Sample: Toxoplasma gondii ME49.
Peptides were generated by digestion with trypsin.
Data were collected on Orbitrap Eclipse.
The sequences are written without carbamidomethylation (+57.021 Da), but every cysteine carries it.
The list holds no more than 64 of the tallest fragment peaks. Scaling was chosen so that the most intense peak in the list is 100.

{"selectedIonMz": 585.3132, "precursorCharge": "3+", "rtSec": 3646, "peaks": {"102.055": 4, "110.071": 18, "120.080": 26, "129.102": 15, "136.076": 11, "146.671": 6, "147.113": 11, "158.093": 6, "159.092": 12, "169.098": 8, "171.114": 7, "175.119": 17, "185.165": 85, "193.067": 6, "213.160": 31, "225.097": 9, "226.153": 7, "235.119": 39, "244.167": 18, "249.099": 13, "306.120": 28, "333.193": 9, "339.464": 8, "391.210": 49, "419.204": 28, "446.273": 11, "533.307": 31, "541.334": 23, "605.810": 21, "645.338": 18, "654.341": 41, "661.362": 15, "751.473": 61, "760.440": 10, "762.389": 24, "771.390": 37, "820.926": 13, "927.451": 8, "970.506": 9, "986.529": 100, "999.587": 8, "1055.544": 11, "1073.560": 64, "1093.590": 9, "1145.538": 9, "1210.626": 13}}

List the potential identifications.
LVFSPHSPEVQSLASR
Estimated confidence: 99%
Other possibilities: none

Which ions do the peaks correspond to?
Imm-E = 102.055 | Imm-H = 110.071 | Imm-F = 120.080 | y(1)-17 = 158.093 | y(1) = 175.119 | a(2) = 185.165 | b(2) = 213.160 | int(HS) = 225.097 | int(PH) = 235.119 | y(3) = 333.193 | int(PHSP) = 419.204 | y(4) = 446.273 | y(5) = 533.307 | y(11)^2 = 605.810 | y(12)-18^2 = 645.338 | y(12)^2 = 654.341 | y(6) = 661.362 | y(7) = 760.440 | y(14)-18^2 = 762.389 | y(14)^2 = 771.390 | y(15)^2 = 820.926 | y(9) = 986.529 | y(10)-18 = 1055.544 | y(10) = 1073.560 | y(11) = 1210.626

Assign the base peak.
That's y(9) at m/z 986.529, in other words the last 9 residues (PEVQSLASR), charge 1+.

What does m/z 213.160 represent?
At m/z 213.160 the ion is b(2), which denotes the first 2 residues (LV), charge 1+.